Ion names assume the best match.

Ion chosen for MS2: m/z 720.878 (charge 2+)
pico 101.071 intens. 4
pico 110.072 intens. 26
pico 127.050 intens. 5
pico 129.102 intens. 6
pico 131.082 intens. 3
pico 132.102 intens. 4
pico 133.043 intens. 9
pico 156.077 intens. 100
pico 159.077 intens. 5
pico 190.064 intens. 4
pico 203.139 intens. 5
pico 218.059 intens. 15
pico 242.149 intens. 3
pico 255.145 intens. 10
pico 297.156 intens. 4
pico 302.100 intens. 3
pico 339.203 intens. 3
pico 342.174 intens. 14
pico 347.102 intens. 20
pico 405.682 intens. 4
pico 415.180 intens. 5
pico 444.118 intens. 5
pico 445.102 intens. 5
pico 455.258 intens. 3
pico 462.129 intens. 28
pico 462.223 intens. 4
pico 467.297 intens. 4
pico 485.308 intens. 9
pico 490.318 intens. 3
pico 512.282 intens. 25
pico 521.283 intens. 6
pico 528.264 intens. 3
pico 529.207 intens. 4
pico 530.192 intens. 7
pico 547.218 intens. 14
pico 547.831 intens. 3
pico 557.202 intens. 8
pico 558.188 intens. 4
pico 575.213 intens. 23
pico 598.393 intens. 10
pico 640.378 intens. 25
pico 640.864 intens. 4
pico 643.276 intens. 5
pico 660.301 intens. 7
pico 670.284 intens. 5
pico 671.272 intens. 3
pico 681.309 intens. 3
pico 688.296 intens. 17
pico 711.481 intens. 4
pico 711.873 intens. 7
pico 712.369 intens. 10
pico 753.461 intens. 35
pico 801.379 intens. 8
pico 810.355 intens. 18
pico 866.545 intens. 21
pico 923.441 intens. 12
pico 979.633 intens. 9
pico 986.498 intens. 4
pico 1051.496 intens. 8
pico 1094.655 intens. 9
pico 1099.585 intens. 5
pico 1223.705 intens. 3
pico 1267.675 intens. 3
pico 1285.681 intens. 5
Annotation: y1 +H 156.077, y2 +V 255.145, y3 +S 342.174, y4 +I 455.258, y5 +G 512.282, y6 +K 640.378, y7 +I 753.461, y8 +I 866.545, y9 +L 979.633, y9 2+ 490.318, y10 +D 1094.655, y10 2+ 547.831, y11 +E 1223.705, y12 2+ +G 640.864, b2 +C(cam)G 218.059, b3 +E 347.102, b4 +D 462.129, b5 +L 575.213, b6 +I 688.296, b7 +I 801.379, b9 +KG 986.498, b10 +I 1099.585, b12 +SV 1285.681, b4-H2O 444.118, b5-H2O 557.202, b6-H2O 670.284, b12-H2O 1267.675, a1 133.043, a2 190.064, a5 547.218, a6 660.301, precursor-H2O 2+ 711.873, precursor-NH3 2+ 712.369, internal GED 302.100, internal GEDL 415.180, H immonium 110.072
Assignment: C(cam)GEDLIIKGISVH
Reliability: 99%
Modifications: carbamidomethylation on C1 | Calculated mass: 1439.7443 Da | Backbone bonds with an ion: 12 of 12 | Taxon: Homo sapiens | Measured neutral mass: 1439.741 Da | Stretches of unproven order: none

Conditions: Species: Homo sapiens. The sample: material: prefrontal cortex, sarkosyl-insoluble filament extract; clinical group: FTLD-TDP type C; extract: sarkosyl-insoluble, chymotrypsin digest; fraction: 3. The digest was prepared with chymotrypsin. For these measurements the instrument was Q Exactive Plus and fragmentation was done by HCD.